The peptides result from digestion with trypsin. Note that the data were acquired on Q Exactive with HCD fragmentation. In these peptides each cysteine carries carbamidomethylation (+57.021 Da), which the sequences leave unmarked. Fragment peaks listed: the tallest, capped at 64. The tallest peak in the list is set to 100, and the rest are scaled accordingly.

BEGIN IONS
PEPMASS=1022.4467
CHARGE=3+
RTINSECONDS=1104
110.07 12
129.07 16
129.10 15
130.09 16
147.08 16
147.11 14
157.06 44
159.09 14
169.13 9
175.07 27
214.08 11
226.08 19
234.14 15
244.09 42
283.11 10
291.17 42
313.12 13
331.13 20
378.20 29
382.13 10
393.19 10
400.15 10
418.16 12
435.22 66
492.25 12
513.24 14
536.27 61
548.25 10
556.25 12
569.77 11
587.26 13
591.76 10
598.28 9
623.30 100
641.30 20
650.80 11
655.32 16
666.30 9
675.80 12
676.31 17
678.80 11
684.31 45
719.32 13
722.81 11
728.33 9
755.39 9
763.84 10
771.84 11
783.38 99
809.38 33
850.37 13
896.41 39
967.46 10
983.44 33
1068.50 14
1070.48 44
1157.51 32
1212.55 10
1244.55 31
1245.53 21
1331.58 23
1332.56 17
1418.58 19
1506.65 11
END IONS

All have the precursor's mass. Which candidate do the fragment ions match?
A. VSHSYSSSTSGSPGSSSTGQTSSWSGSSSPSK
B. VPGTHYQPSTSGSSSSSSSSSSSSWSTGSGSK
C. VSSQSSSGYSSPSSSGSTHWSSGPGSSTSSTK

Candidate B, VPGTHYQPSTSGSSSSSSSSSSSSWSTGSGSK.

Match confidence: almost certain, 99%
Peak labels: y7 = 623.30, b7 = 783.38, y5 = 435.22, y6 = 536.27, int. PGTHYQ = 684.31, y11 = 1070.48, int. SS-H2O = 157.06, y3 = 291.17, y9 = 896.41, y8 = 809.38, y10 = 983.44, y12 = 1157.51, y13 = 1244.55, y4 = 378.20, int. SS = 175.07, y14 = 1331.58, b13-H2O++ = 641.30, y15 = 1418.58, b6 = 655.32, int. SS-CO = 147.08, y1-NH3 = 130.09, y2 = 234.14, y1-H2O = 129.10, y1 = 147.11, imm. W = 159.09, b10 = 1068.50, b5 = 492.25, imm. H = 110.07, int. PGTHY = 556.25, b16-H2O++ = 771.84, b11-NH3++ = 569.77, b9 = 967.46, int. PGTH = 393.19, b12 = 1212.55, a2 = 169.13, b12-NH3++ = 598.28, a7 = 755.39, y14++ = 666.30, b15-H2O++ = 728.33